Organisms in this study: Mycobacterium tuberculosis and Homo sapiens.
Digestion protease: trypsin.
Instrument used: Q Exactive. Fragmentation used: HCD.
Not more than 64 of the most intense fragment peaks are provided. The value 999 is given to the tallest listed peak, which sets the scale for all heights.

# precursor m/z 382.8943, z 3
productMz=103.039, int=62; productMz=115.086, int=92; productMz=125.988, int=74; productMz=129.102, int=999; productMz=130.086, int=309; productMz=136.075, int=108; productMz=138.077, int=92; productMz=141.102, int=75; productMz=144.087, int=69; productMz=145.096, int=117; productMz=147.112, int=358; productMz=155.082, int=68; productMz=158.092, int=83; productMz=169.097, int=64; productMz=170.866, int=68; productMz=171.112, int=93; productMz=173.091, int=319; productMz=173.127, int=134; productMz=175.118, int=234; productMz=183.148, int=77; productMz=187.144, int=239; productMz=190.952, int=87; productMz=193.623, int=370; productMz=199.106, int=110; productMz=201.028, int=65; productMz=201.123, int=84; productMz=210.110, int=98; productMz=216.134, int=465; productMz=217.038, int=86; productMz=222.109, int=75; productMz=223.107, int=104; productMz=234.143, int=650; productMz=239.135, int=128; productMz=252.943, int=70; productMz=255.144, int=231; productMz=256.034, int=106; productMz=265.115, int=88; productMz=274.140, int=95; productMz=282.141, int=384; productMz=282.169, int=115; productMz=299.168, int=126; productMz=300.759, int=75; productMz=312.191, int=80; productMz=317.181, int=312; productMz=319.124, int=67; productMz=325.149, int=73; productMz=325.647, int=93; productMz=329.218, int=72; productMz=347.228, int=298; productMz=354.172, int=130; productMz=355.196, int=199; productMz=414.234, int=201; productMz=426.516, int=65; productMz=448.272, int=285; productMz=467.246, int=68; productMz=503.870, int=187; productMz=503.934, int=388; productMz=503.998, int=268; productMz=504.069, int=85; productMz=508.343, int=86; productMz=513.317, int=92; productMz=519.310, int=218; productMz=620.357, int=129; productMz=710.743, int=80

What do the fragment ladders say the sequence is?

With m/z 382.8943 and charge 3+, the precursor has a neutral mass of 1145.661 Da.

y series, C-terminal residue first, counted from water plus a proton (19.018):
y1 147.112: +128.094 = K
y2 234.143: +87.031 = S
y3 347.228: +113.085 = L/I
y4 448.272: +101.044 = T
y5 519.310: +71.038 = A
y6 620.357: +101.047 = T
Difference between MH+ and the last y ion: 526.31 = an unassigned stretch

b-ion series, N-terminus onward, starting at 1.007 (a proton):
b2 216.134: +215.127 = a gap that fits K + S (order open)
b3 317.181: +101.047 = T
b4 414.234: +97.053 = P

Joining the ladders at b 414.234 and y 620.357: 113.08 = L/I

What the steps support is [gap 215.127]TPLTATLSK; they leave the rest open. Each L may be isoleucine.

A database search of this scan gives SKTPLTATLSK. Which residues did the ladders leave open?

215.127 Da is SK, whose residues add up to 215.127.
The peptide's calculated mass is 1145.666 Da.

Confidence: high
Labelled peaks: y(1)+ 147.112, y(2)+ 234.143, y(3)+ 347.228, y(4)+ 448.272, y(5)+ 519.310, y(6)+ 620.357, b(2)+ 216.134, b(3)+ 317.181, b(4)+ 414.234, y(1)-H2O+ 129.102, y(1)-NH3+ 130.086, y(3)-H2O+ 329.218, b(2)-NH3+ 199.106, b(3)-H2O+ 299.168, internal-TAT 274.140, internal-TPL 312.191